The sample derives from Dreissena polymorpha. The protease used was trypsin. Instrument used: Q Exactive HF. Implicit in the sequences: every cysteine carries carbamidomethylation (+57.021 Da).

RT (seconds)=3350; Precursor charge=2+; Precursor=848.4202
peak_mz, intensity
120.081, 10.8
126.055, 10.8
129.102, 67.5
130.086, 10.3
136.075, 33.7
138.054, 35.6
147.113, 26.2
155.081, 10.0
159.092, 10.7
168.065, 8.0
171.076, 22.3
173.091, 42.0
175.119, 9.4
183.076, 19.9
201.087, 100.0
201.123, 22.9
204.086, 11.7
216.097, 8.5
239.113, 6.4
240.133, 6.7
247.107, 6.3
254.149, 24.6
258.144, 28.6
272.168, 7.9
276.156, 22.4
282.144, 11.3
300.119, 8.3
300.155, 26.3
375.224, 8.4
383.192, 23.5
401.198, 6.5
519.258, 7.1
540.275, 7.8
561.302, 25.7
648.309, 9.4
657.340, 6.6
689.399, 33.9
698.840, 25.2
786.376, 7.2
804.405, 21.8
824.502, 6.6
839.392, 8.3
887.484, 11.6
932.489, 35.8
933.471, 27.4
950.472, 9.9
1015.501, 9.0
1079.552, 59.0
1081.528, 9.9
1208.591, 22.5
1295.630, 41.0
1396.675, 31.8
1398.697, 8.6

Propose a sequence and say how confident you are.
EAVTSEFGADKWVEK
Estimated probability: 90%

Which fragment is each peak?
- immonium F, 120.081
- y1-H2O, 129.102
- y1-NH3, 130.086
- y1, 147.113
- immonium W, 159.092
- a2, 173.091
- b2-H2O, 183.076
- b2, 201.087
- int. VT, 201.123
- y2-H2O, 258.144
- y2, 276.156
- b3-H2O, 282.144
- b3, 300.155
- y3, 375.224
- b4-H2O, 383.192
- y9²⁺, 540.275
- y4, 561.302
- y5, 689.399
- y12²⁺, 698.840
- y8, 932.489
- y9, 1079.552
- y10, 1208.591
- y11, 1295.630
- y12, 1396.675